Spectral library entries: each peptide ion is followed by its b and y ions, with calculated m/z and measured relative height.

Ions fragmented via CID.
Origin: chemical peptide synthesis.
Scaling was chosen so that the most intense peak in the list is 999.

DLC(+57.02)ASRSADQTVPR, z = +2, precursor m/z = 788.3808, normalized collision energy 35
272.17 | 70 y(2)
371.24 | 20 y(3)
389.15 | 20 b(3)
472.29 | 20 y(4)
515.28 | 10 y(9)++
558.79 | 20 y(10)++
594.31 | 50 y(11)++
600.35 | 929 y(5)
603.26 | 10 b(11)++
674.33 | 40 y(12)++
701.33 | 20 b(13)++
703.32 | 50 b(6)
715.37 | 70 y(6)
730.87 | 849 y(13)++
861.39 | 140 b(8)
873.44 | 80 y(8)
976.42 | 999 b(9)
1104.47 | 10 b(10)
1205.52 | 30 b(11)
1304.59 | 130 b(12)

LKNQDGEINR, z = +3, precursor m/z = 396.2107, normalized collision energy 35
175.12 | 125 y(1)
201.63 | 232 y(3)++
242.19 | 196 b(2)
266.15 | 18 y(4)++
289.16 | 678 y(2)
294.66 | 125 y(5)++
300.16 | 339 b(5)++
328.67 | 125 b(6)++
352.17 | 71 y(6)++
356.23 | 71 b(3)
402.25 | 999 y(3)
416.20 | 18 y(7)++
449.74 | 71 b(8)++
473.22 | 410 y(8)++
484.29 | 71 b(4)
506.76 | 36 b(9)++
531.29 | 178 y(4)
537.27 | 839 y(9)++
588.31 | 285 y(5)
599.31 | 107 b(5)
656.34 | 54 b(6)
703.34 | 54 y(6)
785.38 | 107 b(7)

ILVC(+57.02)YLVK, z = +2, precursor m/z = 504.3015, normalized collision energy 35
227.18 | 290 b(2)
246.18 | 30 y(2)
261.67 | 10 y(4)++
326.24 | 50 b(3)
359.27 | 20 y(3)
391.22 | 100 y(6)++
447.76 | 70 y(7)++
486.27 | 200 b(4)
522.33 | 20 y(4)
649.34 | 20 b(5)
682.36 | 220 y(5)
762.42 | 40 b(6)
781.43 | 999 y(6)
861.49 | 70 b(7)
894.51 | 90 y(7)

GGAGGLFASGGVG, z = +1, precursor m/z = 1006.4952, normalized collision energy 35
413.21 | 13 b(6)
447.22 | 13 y(6)
560.28 | 63 b(7)
594.29 | 76 y(7)
631.32 | 114 b(8)
707.37 | 13 y(8)
718.35 | 89 b(9)
775.37 | 76 b(10)
821.42 | 51 y(10)
832.39 | 114 b(11)
892.45 | 38 y(11)
931.46 | 999 b(12)

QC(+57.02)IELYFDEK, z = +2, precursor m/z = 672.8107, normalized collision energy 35
276.16 | 120 y(2)
289.10 | 50 b(2)
391.18 | 140 y(3)
402.18 | 30 b(3)
528.77 | 40 y(8)++
531.22 | 20 b(4)
538.25 | 659 y(4)
608.78 | 50 y(9)++
644.31 | 50 b(5)
701.31 | 999 y(5)
807.37 | 30 b(6)
814.40 | 500 y(6)
943.44 | 480 y(7)
954.44 | 10 b(7)
1056.52 | 230 y(8)
1069.47 | 70 b(8)
1198.51 | 10 b(9)
1216.56 | 10 y(9)

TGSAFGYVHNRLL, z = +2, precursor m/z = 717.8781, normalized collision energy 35
317.15 | 20 b(4)
401.29 | 80 y(3)
464.21 | 30 b(5)
486.27 | 40 y(8)++
515.33 | 250 y(4)
521.24 | 20 b(6)
559.81 | 170 y(9)++
595.79 | 519 b(11)++
638.84 | 230 y(11)++
652.39 | 999 y(5)
667.35 | 60 y(12)++
684.30 | 30 b(7)
751.46 | 300 y(6)
783.37 | 50 b(8)
914.52 | 150 y(7)
920.43 | 160 b(9)
971.54 | 480 y(8)
1034.47 | 40 b(10)
1118.61 | 150 y(9)
1189.65 | 20 y(10)
1190.57 | 10 b(11)

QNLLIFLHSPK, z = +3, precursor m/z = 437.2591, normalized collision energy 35
243.11 | 71 b(2)
331.20 | 71 y(3)
356.19 | 143 b(3)
364.71 | 999 y(6)++
421.25 | 785 y(7)++
468.26 | 143 y(4)
477.79 | 428 y(8)++
534.33 | 357 y(9)++
581.34 | 71 y(5)
582.36 | 143 b(5)
591.36 | 143 y(10)++
729.43 | 71 b(6)

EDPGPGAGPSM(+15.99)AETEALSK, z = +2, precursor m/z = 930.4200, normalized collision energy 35
418.27 | 10 y(4)
624.26 | 40 b(7)
648.36 | 20 y(6)
681.28 | 20 b(8)
731.35 | 140 y(15)++
759.86 | 10 y(16)++
808.39 | 999 y(17)++
848.44 | 20 y(8)
865.90 | 10 y(18)++
1179.56 | 50 y(11)
1236.58 | 140 y(12)
1307.61 | 20 y(13)

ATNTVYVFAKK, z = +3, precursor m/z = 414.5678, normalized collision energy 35
173.09 | 80 b(2)
247.16 | 20 y(4)++
296.69 | 20 y(5)++
346.24 | 10 y(3)
378.23 | 40 y(6)++
388.18 | 30 b(4)
427.76 | 30 y(7)++
478.28 | 80 y(8)++
493.31 | 50 y(4)
535.31 | 999 y(9)++
585.83 | 140 y(10)++
592.38 | 30 y(5)
755.45 | 20 y(6)

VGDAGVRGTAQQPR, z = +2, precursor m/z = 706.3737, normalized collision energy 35
272.12 | 20 b(3)
400.18 | 10 b(5)
535.30 | 10 y(10)++
570.82 | 999 y(11)++
599.33 | 20 y(5)
619.32 | 20 b(13)++
628.33 | 30 y(12)++
655.35 | 20 b(7)
656.84 | 20 y(13)++
757.40 | 80 y(7)
1012.52 | 20 b(11)
1140.58 | 60 b(12)